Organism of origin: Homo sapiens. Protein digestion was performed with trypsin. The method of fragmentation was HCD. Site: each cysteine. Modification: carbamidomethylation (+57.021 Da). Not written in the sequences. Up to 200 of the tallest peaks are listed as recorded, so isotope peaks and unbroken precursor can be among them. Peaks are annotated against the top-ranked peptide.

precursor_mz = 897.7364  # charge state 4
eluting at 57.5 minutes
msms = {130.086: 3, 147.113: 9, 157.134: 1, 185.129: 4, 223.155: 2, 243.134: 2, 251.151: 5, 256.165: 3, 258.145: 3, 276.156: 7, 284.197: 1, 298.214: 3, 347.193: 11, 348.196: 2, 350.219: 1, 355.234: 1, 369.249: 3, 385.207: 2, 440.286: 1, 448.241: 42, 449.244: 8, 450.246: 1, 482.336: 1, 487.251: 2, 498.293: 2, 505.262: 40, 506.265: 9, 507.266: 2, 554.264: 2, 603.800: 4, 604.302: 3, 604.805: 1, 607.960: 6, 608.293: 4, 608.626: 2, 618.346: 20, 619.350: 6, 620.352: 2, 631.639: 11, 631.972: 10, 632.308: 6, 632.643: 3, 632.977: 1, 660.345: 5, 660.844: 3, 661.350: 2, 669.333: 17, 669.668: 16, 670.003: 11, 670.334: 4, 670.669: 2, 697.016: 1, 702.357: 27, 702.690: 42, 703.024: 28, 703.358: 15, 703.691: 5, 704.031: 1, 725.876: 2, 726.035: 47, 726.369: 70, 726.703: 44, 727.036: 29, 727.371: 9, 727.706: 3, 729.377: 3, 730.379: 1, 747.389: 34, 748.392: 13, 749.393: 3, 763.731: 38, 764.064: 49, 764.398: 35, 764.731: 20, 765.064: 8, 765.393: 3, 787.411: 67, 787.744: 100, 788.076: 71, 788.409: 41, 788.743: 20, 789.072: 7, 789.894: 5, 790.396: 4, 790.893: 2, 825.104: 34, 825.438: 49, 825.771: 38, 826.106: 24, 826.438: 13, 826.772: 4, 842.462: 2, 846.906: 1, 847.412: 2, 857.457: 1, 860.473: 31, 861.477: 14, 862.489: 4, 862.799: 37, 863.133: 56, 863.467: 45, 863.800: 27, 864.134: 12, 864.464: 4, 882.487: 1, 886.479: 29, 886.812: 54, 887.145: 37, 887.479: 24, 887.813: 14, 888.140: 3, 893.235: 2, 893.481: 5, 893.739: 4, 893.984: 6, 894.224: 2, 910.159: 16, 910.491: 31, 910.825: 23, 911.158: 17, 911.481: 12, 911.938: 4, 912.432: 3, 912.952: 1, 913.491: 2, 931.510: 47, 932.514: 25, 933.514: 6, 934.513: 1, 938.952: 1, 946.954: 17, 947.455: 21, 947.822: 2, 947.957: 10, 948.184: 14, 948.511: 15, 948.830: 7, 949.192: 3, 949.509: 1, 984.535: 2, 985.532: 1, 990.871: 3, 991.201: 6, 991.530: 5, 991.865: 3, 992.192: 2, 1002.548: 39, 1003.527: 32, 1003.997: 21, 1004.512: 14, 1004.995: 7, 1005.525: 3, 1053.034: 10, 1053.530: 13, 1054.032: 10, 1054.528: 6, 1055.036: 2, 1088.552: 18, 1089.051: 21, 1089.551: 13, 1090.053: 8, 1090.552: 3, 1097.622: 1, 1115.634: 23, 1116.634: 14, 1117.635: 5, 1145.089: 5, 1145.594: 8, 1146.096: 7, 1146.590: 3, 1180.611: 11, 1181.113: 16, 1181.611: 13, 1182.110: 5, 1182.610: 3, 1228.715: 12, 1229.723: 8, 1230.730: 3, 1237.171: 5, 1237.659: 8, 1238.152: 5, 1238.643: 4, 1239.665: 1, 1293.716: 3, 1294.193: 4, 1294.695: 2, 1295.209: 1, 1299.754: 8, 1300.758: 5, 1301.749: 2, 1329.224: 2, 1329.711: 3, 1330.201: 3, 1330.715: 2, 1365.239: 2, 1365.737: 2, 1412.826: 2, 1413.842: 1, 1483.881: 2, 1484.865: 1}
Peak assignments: 130.086 y1-NH3, 147.113 y1, 157.134 int AL-CO, 185.129 int AL, 223.155 a2, 243.134 int LE, 251.151 b2, 256.165 int ALA, 258.145 y2-H2O, 276.156 y2, 284.197 int ALV, 298.214 int LAL, 347.193 y3, 348.196 y3 isotope, 350.219 b3, 355.234 int ALVA, 369.249 int ALAL, 385.207 int AALE, 448.241 y4, 449.244 y4 isotope, 450.246 y4 2nd isotope, 487.251 y5-H2O, 505.262 y5, 506.265 y5 isotope, 507.266 y5 2nd isotope, 554.264 b10++, 603.800 b11++, 604.302 b11++ isotope, 604.805 b11++ 2nd isotope, 607.960 b16+++, 608.293 b16+++ isotope, 608.626 b16+++ 2nd isotope, 618.346 y6, 619.350 y6 isotope, 620.352 y6 2nd isotope, 631.639 b17+++, 631.972 b17+++ isotope, 632.308 b17+++ 2nd isotope, 632.643 b17+++ 3rd isotope, 660.345 b12++, 660.844 b12++ isotope, 661.350 b12++ 2nd isotope, 669.333 b18+++, 669.668 b18+++ isotope, 670.003 b18+++ 2nd isotope, 670.334 b18+++ 3rd isotope, 702.357 b19+++, 702.690 b19+++ isotope, 703.024 b19+++ 2nd isotope, 703.358 b19+++ 3rd isotope, 726.035 b20+++, 726.369 b20+++ isotope, 726.703 b20+++ 2nd isotope, 727.036 b20+++ 3rd isotope, 729.377 y7-H2O, 730.379 y7-H2O isotope, 747.389 y7, 748.392 y7 isotope, 749.393 y7 2nd isotope, 763.731 b21+++, 764.064 b21+++ isotope, 764.398 b21+++ 2nd isotope, 764.731 b21+++ 3rd isotope, 787.411 b22+++, 787.744 b22+++ isotope, 788.076 b22+++ 2nd isotope, 788.409 b22+++ 3rd isotope, 789.894 b14++, 790.396 b14++ isotope, 790.893 b14++ 2nd isotope, 825.104 b23+++, 825.438 b23+++ isotope, 825.771 b23+++ 2nd isotope, 826.106 b23+++ 3rd isotope, 842.462 y8-H2O, 860.473 y8, 861.477 y8 isotope, 862.799 b24+++, 863.133 b24+++ isotope, 863.467 y33++++, 886.479 b25+++, 886.812 b25+++ isotope, 887.145 b25+++ 2nd isotope, 887.479 b25+++ 3rd isotope, 893.235 precursor-H2O++++, 893.481 precursor-NH3++++, 893.739 precursor-NH3++++ isotope, 893.984 precursor-NH3++++ 2nd isotope, 910.159 b26+++, 910.491 b26+++ isotope, 910.825 b26+++ 2nd isotope, 911.158 b26+++ 3rd isotope, 931.510 y9, 932.514 y9 isotope, 933.514 y9 2nd isotope, 934.513 y9 3rd isotope, 946.954 b17++, 947.455 b17++ isotope, 947.957 b17++ 2nd isotope, 984.535 y10-H2O, 985.532 y10-H2O isotope, 990.871 b28+++, 991.201 b28+++ isotope, 991.530 b28+++ 2nd isotope, 991.865 b28+++ 3rd isotope, 1002.548 y10, 1053.034 b19++, 1053.530 b19++ isotope, 1054.032 b19++ 2nd isotope, 1054.528 b19++ 3rd isotope, 1088.552 b20++, 1089.051 b20++ isotope, 1089.551 b20++ 2nd isotope, 1090.053 b20++ 3rd isotope, 1097.622 y11-H2O, 1115.634 y11, 1116.634 y11 isotope, 1117.635 y11 2nd isotope, 1145.089 b21++, 1145.594 b21++ isotope, 1146.096 b21++ 2nd isotope, 1146.590 b21++ 3rd isotope, 1180.611 b22++, 1181.113 b22++ isotope, 1181.611 b22++ 2nd isotope, 1182.110 b22++ 3rd isotope, 1228.715 y12, 1229.723 y12 isotope, 1230.730 y12 2nd isotope, 1299.754 y13, 1300.758 y13 isotope, 1329.224 b25++, 1365.239 y26-H2O++, 1365.737 y26-H2O++ isotope, 1412.826 y14, 1483.881 y15
First choice: HLVTMATSEHVIMQNEALVALALIAALELGTAEK
Estimated confidence: high
Formula: C158H267N41O49S2
Error: +1.7 ppm
Explained intensity: 86%
Organism: Homo sapiens
Neutral mass: 3586.916 Da
Residues whose order the peaks leave open: T4-H10, M13-Q14, N15-E16